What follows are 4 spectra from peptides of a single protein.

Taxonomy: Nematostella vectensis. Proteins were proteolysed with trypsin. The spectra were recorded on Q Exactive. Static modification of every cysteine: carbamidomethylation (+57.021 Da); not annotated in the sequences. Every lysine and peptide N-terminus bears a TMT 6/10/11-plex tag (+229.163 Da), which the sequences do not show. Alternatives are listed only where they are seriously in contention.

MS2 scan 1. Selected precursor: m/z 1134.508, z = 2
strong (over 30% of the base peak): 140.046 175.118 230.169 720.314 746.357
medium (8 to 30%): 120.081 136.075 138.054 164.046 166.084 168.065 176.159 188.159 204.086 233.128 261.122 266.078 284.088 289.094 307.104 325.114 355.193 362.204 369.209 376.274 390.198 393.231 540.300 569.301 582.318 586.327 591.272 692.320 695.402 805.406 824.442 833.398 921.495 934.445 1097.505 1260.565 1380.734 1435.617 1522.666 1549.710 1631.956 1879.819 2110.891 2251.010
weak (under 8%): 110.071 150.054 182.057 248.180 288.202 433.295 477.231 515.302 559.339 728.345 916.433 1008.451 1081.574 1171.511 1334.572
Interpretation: CSNQ[Deamidated]LTYYFDCPSNLR, 0.90
Ions assigned: y6+ at 746.357, tag ion at 230.169, y1+ at 175.118, b4+ at 720.314, imm Y at 136.075, b5+ at 833.398, imm F at 120.081, b1+ at 390.198, b6+ at 934.445, a1+ at 362.204, y5+ at 586.327, a4+ at 692.320, b7+ at 1097.505, b3+ at 591.272, b10+ at 1522.666, b8+ at 1260.565, a5+ at 805.406, y5-NH3+ at 569.301, y11+ at 1435.617, b2+ at 477.231, y2+ at 288.202, b6-H2O+ at 916.433, y9+ at 1171.511, y8+ at 1008.451, y10+ at 1334.572, y6-H2O+ at 728.345

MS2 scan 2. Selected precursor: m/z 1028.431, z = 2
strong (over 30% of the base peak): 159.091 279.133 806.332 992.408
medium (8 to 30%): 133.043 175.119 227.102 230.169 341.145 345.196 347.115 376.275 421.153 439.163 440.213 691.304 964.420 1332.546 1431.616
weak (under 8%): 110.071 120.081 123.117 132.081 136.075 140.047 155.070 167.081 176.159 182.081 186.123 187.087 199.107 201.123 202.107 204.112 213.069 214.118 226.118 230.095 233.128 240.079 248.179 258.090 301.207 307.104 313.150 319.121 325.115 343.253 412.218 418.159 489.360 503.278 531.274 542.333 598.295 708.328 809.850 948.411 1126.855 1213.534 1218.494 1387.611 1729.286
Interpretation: DWCDWPENVWCPY, 0.99
Ions assigned: y2+ at 279.133, b4+ at 806.332, imm W at 159.091, b5+ at 992.408, int(PEN) at 341.145, tag ion at 230.169, b1+ at 345.196, y3-H2O+ at 421.153, y3+ at 439.163, int(PE) at 227.102, b8+ at 1332.546, a5+ at 964.420, imm C(cam) at 133.043, int(PENV) at 440.213, b9+ at 1431.616, b3+ at 691.304, int(WC) at 347.115, y1+ at 182.081, imm Y at 136.075, int(WC-CO) at 319.121, b2+ at 531.274, b7+ at 1218.494, int(CP-CO) at 230.095, int(NV-CO) at 186.123, int(CP) at 258.090, int(NV) at 214.118, int(PE-CO) at 199.107, a2+ at 503.278

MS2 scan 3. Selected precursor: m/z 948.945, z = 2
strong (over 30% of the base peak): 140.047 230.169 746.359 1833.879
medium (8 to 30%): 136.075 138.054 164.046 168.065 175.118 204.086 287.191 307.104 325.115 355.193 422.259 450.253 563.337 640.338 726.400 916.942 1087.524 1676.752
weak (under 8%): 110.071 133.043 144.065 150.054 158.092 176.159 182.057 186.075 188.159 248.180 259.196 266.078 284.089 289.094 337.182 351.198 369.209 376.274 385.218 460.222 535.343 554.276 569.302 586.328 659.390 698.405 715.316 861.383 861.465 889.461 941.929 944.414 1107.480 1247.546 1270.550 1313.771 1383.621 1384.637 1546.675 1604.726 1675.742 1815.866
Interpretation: GYIYYM[Oxidation]DCPSNLR, 0.99
Ions assigned: tag ion at 230.169, y6+ at 746.359, b2+ at 450.253, y1+ at 175.118, b3+ at 563.337, b4+ at 726.400, a2+ at 422.259, b1+ at 287.191, b7-CH4SO+ at 1087.524, p-CH4SO++ at 916.942, imm Y at 136.075, a3+ at 535.343, a5+ at 861.465, y5+ at 586.328, a4+ at 698.405, b5+ at 889.461, y10-CH4SO+ at 1270.550, imm C(cam) at 133.043, y9-CH4SO+ at 1107.480, y1-NH3+ at 158.092, y3-NH3+ at 385.218, a1+ at 259.196, y5-NH3+ at 569.302, y11-H2O++ at 715.316, y7+ at 861.383

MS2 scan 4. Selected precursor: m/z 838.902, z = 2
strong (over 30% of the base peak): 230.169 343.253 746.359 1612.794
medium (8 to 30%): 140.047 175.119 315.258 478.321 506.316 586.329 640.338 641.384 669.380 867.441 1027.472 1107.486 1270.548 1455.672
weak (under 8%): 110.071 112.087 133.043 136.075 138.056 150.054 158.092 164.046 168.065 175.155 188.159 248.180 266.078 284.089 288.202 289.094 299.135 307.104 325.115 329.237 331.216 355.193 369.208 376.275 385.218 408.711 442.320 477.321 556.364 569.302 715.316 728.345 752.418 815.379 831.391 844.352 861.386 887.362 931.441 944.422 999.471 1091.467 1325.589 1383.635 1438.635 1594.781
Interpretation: IYYM[Oxidation]DCPSNLR, 0.99
Ions assigned: tag ion at 230.169, y6+ at 746.359, b1+ at 343.253, a1+ at 315.258, y10-CH4SO+ at 1270.548, y1+ at 175.119, a3+ at 641.384, b5-CH4SO+ at 867.441, b2+ at 506.316, b3+ at 669.380, y9-CH4SO+ at 1107.486, y5+ at 586.329, b6-CH4SO+ at 1027.472, a2+ at 478.321, y8-CH4SO+ at 944.422, imm Y at 136.075, y7+ at 861.386, imm C(cam) at 133.043, b4-CH4SO+ at 752.418, b5+ at 931.441, b6+ at 1091.467, y5-NH3+ at 569.302, imm R-NH3 at 112.087, y1-NH3+ at 158.092, y2+ at 288.202, y3-NH3+ at 385.218, int(PSN) at 299.135, y6-H2O+ at 728.345, y7-NH3+ at 844.352

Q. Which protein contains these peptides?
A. Chitin-binding type-2 domain-containing protein (NEMVEDRAFT_v1g180912, A7RQV4).

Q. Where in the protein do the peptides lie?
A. GYIYYMDCPSNLR (264-276), IYYMDCPSNLR (266-276), CSNQLTYYFDCPSNLR (474-489), DWCDWPENVWCPY (495-507).

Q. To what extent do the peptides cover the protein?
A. A total of 42 of 508 residues (8%).